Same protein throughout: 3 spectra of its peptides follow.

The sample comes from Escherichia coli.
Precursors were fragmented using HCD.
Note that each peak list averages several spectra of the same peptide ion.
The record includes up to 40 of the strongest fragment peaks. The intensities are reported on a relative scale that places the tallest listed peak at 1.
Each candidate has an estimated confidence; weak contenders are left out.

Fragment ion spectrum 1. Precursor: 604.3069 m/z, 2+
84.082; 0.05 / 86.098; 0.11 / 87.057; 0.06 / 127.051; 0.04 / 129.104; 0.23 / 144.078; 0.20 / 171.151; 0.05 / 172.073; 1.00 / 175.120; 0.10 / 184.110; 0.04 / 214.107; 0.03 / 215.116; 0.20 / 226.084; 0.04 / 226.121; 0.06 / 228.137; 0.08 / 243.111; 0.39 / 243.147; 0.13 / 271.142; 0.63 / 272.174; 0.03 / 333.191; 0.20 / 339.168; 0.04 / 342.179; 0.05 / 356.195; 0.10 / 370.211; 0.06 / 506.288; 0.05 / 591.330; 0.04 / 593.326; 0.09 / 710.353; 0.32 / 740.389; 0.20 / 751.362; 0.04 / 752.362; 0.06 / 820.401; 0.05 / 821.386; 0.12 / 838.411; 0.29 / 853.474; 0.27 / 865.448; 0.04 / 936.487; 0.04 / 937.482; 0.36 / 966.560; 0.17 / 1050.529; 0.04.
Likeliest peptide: (+57.02)-GGVVQYVDASR
Probability correct: 99%
Assigned peaks:
- 87.057: a1
- 144.078: a2
- 172.073: b2
- 175.120: y1
- 228.137: internal-VQ
- 243.147: a3
- 271.142: b3
- 333.191: y3
- 370.211: b4
- 710.353: y6
- 820.401: y7-H2O
- 821.386: y7-NH3
- 838.411: y7
- 937.482: y8

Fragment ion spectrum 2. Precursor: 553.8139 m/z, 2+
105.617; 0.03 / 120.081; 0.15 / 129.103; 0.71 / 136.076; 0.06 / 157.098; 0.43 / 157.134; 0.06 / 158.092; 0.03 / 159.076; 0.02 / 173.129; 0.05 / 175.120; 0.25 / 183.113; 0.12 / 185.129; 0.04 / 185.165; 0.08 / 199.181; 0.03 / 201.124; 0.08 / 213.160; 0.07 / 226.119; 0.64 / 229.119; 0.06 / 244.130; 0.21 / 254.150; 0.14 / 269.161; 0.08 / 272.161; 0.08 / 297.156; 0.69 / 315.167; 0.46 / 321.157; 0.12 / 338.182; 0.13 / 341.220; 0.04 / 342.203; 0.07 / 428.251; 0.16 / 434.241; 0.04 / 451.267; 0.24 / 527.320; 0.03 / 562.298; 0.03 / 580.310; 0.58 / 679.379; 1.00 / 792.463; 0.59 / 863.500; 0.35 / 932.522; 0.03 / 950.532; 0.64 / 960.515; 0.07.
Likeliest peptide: (+43.01)-LSALVEIYR
Probability correct: 99%
Assigned peaks:
- 129.103: a1
- 136.076: immonium Y
- 157.098: b1
- 157.134: internal-AL-CO
- 158.092: y1-NH3
- 159.076: internal-SA
- 175.120: y1
- 185.129: internal-AL
- 185.165: internal-LV-CO
- 201.124: internal-VE-CO
- 213.160: internal-LV
- 226.119: b2-H2O
- 229.119: internal-VE
- 244.130: b2
- 254.150: internal-SAL-H2O
- 272.161: internal-SAL
- 297.156: b3-H2O
- 315.167: b3
- 321.157: y2-NH3
- 338.182: y2
- 342.203: internal-LVE
- 428.251: b4
- 434.241: y3-NH3
- 451.267: y3
- 527.320: b5
- 562.298: y4-H2O
- 580.310: y4
- 679.379: y5
- 792.463: y6
- 863.500: y7
- 950.532: y8

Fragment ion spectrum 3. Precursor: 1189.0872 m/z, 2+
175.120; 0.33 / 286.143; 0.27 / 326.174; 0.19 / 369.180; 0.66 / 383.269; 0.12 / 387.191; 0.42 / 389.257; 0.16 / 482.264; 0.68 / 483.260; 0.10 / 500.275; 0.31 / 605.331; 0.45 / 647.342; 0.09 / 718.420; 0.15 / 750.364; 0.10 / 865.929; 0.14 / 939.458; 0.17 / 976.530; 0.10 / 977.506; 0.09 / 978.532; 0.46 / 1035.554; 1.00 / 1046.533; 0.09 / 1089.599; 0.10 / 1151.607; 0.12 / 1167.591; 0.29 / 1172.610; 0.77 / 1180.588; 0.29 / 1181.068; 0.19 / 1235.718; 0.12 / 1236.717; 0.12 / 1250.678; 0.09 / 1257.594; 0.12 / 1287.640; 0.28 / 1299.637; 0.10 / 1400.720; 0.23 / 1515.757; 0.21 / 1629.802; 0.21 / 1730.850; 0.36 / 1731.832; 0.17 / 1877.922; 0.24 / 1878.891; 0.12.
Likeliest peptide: (+43.01)-IETLFTNDLDHGPYISETLR
Probability correct: 99%
Assigned peaks:
- 175.120: y1
- 286.143: b2
- 369.180: b3-H2O
- 387.191: b3
- 389.257: y3
- 482.264: b4-H2O
- 483.260: b4-H2O isotope
- 500.275: b4
- 605.331: y5
- 647.342: b5
- 718.420: y6
- 865.929: y15 2+
- 939.458: y16 2+
- 978.532: y8
- 1035.554: y9
- 1046.533: y18 2+
- 1172.610: y10
- 1180.588: precursor-NH3 2+
- 1287.640: y11
- 1400.720: y12
- 1515.757: y13
- 1629.802: y14
- 1730.850: y15
- 1731.832: y15 isotope
- 1877.922: y16

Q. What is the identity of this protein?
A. DNA-directed RNA polymerase subunit beta (rpoB, P0A8V2).

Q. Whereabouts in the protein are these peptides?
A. IETLFTNDLDHGPYISETLR (333-352), LSALVEIYR (360-368), GGVVQYVDASR (721-731).

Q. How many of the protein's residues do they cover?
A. Coverage 3% (40/1342 residues).